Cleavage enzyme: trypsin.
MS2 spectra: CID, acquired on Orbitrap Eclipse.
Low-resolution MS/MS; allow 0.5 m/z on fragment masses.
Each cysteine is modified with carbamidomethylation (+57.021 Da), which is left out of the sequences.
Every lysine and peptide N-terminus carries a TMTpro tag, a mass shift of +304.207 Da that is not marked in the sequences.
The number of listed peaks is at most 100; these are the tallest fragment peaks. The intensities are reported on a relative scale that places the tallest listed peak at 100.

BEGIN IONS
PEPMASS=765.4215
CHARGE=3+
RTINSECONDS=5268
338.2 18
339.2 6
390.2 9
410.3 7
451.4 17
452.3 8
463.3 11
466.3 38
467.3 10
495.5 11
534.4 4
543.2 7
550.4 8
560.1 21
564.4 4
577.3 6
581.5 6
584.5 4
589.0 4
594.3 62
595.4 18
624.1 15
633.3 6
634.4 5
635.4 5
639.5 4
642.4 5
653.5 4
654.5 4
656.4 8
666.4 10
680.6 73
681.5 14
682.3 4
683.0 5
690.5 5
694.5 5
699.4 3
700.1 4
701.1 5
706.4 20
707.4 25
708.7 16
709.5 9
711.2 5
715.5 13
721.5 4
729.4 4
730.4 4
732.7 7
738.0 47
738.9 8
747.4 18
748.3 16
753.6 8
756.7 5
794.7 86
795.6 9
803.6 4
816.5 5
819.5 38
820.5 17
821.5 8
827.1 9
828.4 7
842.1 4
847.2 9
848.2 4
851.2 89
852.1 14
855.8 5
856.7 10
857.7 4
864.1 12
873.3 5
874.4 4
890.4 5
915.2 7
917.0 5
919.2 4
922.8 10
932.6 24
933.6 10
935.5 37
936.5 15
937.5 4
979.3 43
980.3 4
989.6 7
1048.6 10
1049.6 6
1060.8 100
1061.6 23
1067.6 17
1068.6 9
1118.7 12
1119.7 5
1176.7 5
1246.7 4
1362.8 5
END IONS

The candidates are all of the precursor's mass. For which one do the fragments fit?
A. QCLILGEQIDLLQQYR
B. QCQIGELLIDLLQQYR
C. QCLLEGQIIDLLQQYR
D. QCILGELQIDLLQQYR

A

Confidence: 0.99
Assignments:
338.2 y2+
466.3 y3+
467.3 y3+ M+1
495.5 b6++
577.3 y4-NH3+
589.0 y9++
594.3 y4+
595.4 y4+ M+1
624.1 b8++
653.5 y10++
680.6 b9++
706.4 b3+
707.4 y5+
738.0 b10++
794.7 b11++
819.5 b4+
820.5 y6+
821.5 y6+ M+1
851.2 b12++
932.6 b5+
933.6 b5+ M+1
935.5 y7+
936.5 y7+ M+1
979.3 b14++
989.6 b6+
1048.6 y8+
1049.6 y8+ M+1
1060.8 b15++
1118.7 b7+
1119.7 b7+ M+1
1176.7 y9+
1246.7 b8+
1362.8 y11+